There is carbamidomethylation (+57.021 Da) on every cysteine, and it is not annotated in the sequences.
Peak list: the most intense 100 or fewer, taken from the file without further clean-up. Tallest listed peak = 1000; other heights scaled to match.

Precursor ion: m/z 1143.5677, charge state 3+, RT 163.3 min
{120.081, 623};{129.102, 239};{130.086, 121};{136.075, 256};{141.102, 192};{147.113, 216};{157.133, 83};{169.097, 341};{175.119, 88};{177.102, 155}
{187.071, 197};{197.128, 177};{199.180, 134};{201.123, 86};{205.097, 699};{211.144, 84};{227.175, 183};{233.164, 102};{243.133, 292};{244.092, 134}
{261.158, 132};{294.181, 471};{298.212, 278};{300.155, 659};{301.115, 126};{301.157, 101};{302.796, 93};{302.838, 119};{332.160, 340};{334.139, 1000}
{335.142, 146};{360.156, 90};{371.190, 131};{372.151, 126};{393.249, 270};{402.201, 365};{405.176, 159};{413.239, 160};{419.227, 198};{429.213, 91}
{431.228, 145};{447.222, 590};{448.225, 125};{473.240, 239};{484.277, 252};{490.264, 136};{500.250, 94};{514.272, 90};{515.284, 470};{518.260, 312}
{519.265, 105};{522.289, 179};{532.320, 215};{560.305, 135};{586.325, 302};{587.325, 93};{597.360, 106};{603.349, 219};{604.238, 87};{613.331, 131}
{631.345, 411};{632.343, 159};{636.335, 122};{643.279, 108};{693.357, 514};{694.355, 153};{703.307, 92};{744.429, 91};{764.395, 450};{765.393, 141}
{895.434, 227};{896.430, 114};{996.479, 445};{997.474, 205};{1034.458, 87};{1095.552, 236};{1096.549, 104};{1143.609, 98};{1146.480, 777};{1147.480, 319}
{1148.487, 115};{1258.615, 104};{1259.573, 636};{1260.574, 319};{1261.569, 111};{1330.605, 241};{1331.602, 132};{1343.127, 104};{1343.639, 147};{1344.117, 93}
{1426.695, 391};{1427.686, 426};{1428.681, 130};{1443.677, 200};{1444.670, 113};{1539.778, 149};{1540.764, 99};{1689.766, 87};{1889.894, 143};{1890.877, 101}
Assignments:
- 147.113: y1 +K
- 294.181: y2 +F
- 393.249: y3 +V
- 197.128: y3²⁺
- 522.289: y4 +E
- 636.335: y5 +N
- 693.357: y6 +G
- 764.395: y7 +A
- 895.434: y8 +M
- 996.479: y9 +T
- 1095.552: y10 +V
- 1258.615: y11 +Y
- 1426.695: y13 +PA
- 1539.778: y14 +L
- 1343.127: y23²⁺
- 205.097: b2 +FG
- 334.139: b3 +E
- 447.222: b4 +L
- 560.305: b5 +L
- 631.345: b6 +A
- 744.429: b7 +L
- 1889.894: b16
- 129.102: y1-H2O
- 130.086: y1-NH3
- 429.213: b4-H2O
- 613.331: b6-H2O
- 177.102: a2
- 419.227: a4
- 603.349: a6
- 141.102: internal PA-CO
- 169.097: internal PA
- 187.071: internal GE
- 199.180: internal LL-CO
- 201.123: internal VT
- 211.144: internal LP
- 227.175: internal LL
- 243.133: internal EL
- 244.092: internal QD
- 298.212: internal LLA
- 300.155: internal GEL
- 301.115: internal GNE
- 332.160: internal PAY
- 372.151: internal ENQ
- 413.239: internal GELL
- 431.228: internal PAYV
- 120.081: F immonium
- 136.075: Y immonium
- 301.157: internal GEL 13C
- 335.142: b3 13C
- 448.225: b4 13C
- 632.343: b6 13C
- 694.355: y6 13C
- 765.393: y7 13C
- 896.430: y8 13C
- 997.474: y9 13C
- 1096.549: y10 13C
- 1343.639: y23²⁺ 13C
- 1427.686: y13 13C
- 1428.681: y13 13C2
Best candidate: FGELLALPYQDRENQDLPAYVTMAGNEVFK [99%]
Modifications: none | Molecular formula: C155H234N38O48S | Theoretical neutral mass: 3427.6758 Da | Precursor error: +1.6 ppm | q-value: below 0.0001 | Protein's organism: Proteus mirabilis | Neutral mass: 3427.681 Da | Order not fixed by the main ion series: F1-G2, P8-D16, P18-A19

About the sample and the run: Species listed for the study: Candida albicans and Proteus mirabilis HI4320. Conditions of this sample: strain: HI4320; medium: KBM cell culture medium; treatment: none (unconditioned medium); time: 5 h. Cleavage enzyme: trypsin. Instrument: Q Exactive HF.